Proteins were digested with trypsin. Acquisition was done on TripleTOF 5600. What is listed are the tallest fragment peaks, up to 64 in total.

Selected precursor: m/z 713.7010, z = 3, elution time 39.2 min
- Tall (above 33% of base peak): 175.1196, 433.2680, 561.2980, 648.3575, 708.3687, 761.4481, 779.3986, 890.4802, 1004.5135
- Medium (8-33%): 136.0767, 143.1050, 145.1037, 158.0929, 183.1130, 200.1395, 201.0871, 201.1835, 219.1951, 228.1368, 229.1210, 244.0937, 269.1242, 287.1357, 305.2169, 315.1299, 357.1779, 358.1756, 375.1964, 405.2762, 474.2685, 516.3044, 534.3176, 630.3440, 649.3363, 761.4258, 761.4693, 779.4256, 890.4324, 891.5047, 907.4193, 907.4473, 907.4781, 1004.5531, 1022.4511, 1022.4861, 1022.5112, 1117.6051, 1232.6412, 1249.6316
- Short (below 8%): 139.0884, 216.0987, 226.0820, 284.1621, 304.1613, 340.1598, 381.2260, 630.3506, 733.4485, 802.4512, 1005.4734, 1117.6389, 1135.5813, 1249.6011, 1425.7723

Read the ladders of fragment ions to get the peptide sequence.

Neutral precursor mass: 2138.081 Da, from m/z 713.7010 at charge 3+.

Stepping through the y ions from the C-terminus, beginning from water plus a proton (19.018):
y1 175.1196: +156.1018 = R
y2 304.1613: +129.0417 = E
y3 375.1964: +71.0351 = A
y4 474.2685: +99.0721 = V
y5 561.2980: +87.0295 = S
y6 708.3687: +147.0707 = F
y7 779.3986: +71.0299 = A
y9 1022.4861: +243.0875 = a gap that fits D + Q, or E + N, or G + W (order open)
y10 1135.5813: +113.0952 = L/I
y11 1249.6316: +114.0503 = N
Subtracting the last y ion from MH+: 889.46 = a gap, left open

The b ladder begins at 1.007 (a proton) and is read from the N-terminus:
b1 433.2680: +432.2607 = Q with the terminal +304.21
b2 534.3176: +101.0496 = T
b3 648.3575: +114.0399 = N
b4 761.4481: +113.0906 = L/I
b5 890.4802: +129.0321 = E
b6 1004.5135: +114.0333 = N
b7 1117.6051: +113.0916 = L/I
b8 1232.6412: +115.0361 = D

Given the precursor mass, the b ion at 1232.6412 and the y ion at 779.3986 break bonds that are 128.06 apart: Q

The assignment is (itraq8)-QTNLENLDQAFSVAER, and calculation gives its mass as 2138.091 Da. The mass differences alone cannot distinguish L from I.

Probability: 99%
Peak labels: 708.3687 y6, 648.3575 b3, 433.2680 b1, 890.4802 b5, 779.3986 y7, 561.2980 y5, 175.1196 y1, 1004.5135 b6, 761.4481 b4, 1022.4861 y9, 907.4781 y8, 244.0937 int(EN), 375.1964 y3, 890.4324 y8-NH3, 474.2685 y4, 358.1756 y3-NH3, 1117.6051 b7, 516.3044 b2-H2O, 534.3176 b2, 315.1299 int(DQA), 1232.6412 b8, 158.0929 y1-NH3, 287.1357 y2-NH3, 357.1779 int(NLE), 405.2762 a1, 1249.6316 y11, 201.0871 int(AE), 229.1210 y4-NH3++, 216.0987 int(TN), 304.1613 y2, 733.4485 a4, 226.0820 int(EN-H2O), 630.3506 b3-H2O, 1005.4734 y9-NH3, 1135.5813 y10